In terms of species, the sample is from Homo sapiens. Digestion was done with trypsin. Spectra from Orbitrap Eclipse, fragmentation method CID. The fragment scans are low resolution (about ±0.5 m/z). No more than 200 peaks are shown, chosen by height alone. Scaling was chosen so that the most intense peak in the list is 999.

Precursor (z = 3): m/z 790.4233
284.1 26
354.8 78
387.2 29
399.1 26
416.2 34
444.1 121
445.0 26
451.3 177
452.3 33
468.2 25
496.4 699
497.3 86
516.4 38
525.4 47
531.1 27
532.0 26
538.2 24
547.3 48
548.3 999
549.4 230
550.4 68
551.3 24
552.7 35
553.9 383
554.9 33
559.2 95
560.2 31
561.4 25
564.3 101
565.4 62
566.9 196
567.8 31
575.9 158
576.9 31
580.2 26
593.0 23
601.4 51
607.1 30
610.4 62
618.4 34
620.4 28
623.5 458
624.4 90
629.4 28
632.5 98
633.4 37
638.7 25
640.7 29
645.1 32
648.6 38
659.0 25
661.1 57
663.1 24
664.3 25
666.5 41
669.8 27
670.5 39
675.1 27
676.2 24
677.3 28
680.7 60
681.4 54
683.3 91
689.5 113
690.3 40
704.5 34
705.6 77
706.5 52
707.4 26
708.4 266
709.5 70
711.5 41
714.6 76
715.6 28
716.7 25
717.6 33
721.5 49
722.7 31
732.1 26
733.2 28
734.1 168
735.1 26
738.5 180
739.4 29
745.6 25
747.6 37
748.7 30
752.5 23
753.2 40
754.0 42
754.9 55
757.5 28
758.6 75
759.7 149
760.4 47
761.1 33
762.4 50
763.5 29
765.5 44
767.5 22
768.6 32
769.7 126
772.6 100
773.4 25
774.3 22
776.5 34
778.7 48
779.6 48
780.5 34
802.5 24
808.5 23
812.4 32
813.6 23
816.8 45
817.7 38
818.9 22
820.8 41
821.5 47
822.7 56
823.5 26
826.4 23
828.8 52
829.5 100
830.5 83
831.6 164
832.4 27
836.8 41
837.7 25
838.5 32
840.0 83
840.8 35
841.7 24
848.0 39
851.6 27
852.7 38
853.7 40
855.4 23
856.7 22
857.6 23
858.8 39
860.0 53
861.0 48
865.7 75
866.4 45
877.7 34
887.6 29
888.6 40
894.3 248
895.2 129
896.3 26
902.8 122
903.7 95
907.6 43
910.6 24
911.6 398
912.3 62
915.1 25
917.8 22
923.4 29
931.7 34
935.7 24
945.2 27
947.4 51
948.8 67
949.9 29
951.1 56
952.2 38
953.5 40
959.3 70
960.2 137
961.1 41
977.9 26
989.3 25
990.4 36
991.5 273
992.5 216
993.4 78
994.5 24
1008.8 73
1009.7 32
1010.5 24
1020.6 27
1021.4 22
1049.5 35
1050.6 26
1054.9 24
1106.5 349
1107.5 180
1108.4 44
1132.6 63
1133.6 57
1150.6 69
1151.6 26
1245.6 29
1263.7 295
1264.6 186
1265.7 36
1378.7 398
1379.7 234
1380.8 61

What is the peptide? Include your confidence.
[TMTpro]-LTFYYGTIDPWC[Carbamidomethyl]PK[TMTpro]
How sure: 99%
Alternative assignments: nothing close

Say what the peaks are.
y1 451.3, y1 isotope 452.3, y5++ 496.4, y2 548.3, y2 isotope 549.4, y6++ 553.9, b7-H2O++ 566.9, b7++ 575.9, b8-H2O++ 623.5, b8++ 632.5, b3 666.5, y9++ 689.5, y3 708.4, y3 isotope 709.5, b10++ 738.5, b4 829.5, b11++ 831.6, b12++ 911.6, b13++ 960.2, y5 991.5, b6 1049.5, b6 isotope 1050.6, y6 1106.5, y6 isotope 1107.5, b7 1150.6, b7 isotope 1151.6, b8 1263.7, b8 isotope 1264.6, b9 1378.7, b9 isotope 1379.7

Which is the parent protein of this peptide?
Lipid droplet-associated hydrolase (LDAH, Q9H6V9), residues 263 to 276.